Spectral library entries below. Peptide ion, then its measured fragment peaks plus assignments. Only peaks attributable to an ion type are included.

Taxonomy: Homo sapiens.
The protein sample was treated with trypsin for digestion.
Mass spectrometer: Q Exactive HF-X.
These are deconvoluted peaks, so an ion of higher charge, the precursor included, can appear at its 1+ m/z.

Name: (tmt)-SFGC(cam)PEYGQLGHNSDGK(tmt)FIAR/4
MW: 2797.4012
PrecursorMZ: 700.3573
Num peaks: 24
101.071 8 immonium Q
102.055 4 immonium E
110.071 30 immonium H
112.087 6 immonium R-NH3
120.081 5 immonium F
133.043 11 immonium C(cam)
136.076 57 immonium Y
158.093 7 y_1-NH3
175.119 46 y_1
230.171 100 whole tag
317.203 9 b_1
332.198 4 internal-FIA
464.272 10 b_2
521.294 24 b_3
653.329 23 a_4
681.325 37 b_4
879.426 7 a_6
907.420 11 b_6
920.591 21 y_6
1122.648 6 y_8
1236.693 11 y_9
1373.760 7 y_10
1430.773 11 y_11
1543.855 4 y_12
Assignment confidence: very high

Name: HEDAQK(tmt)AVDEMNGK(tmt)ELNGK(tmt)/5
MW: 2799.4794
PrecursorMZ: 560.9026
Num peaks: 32
102.055 20 immonium E
104.053 23 immonium M
110.072 71 immonium H
230.171 100 whole tag
239.115 16 a_2
245.078 12 internal-ED
249.099 10 b_2-H2O
267.110 37 b_2
364.126 8 b_3-H2O
376.277 46 y_1
382.137 14 b_3
415.288 7 y_2-H2O
433.299 41 y_2
453.174 13 b_4
530.315 20 y_3-NH3
544.331 10 internal-GK(tmt)E
547.342 45 y_3
581.234 12 b_5
643.401 9 y_4-NH3
672.389 6 internal-DAQK(tmt)
772.446 7 y_5-NH3
910.496 6 a_6
938.492 94 b_6
981.535 15 a_7
992.503 9 b_7-NH3
1009.530 74 b_7
1080.602 10 a_8
1108.599 23 b_8
1186.727 9 y_7-NH3
1203.750 39 y_7
1223.625 49 b_9
1352.669 31 b_10
Assignment confidence: very high

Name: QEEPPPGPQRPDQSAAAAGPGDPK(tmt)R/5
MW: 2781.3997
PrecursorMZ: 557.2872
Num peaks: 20
101.071 20 a_1
102.055 11 immonium E
175.119 32 y_1
230.171 15 whole tag
240.099 11 b_2-H2O
241.083 7 b_2-NH3
369.141 9 b_3-H2O
387.152 8 b_3
466.195 15 b_4-H2O
484.205 8 b_4
581.257 11 b_5
612.404 7 y_3-NH3
629.431 100 y_3
898.533 21 y_6
955.555 35 y_7
1026.592 35 y_8
1097.629 33 y_9
1168.672 31 y_10
1239.707 8 y_11
2048.090 12 y_18
Assignment confidence: very high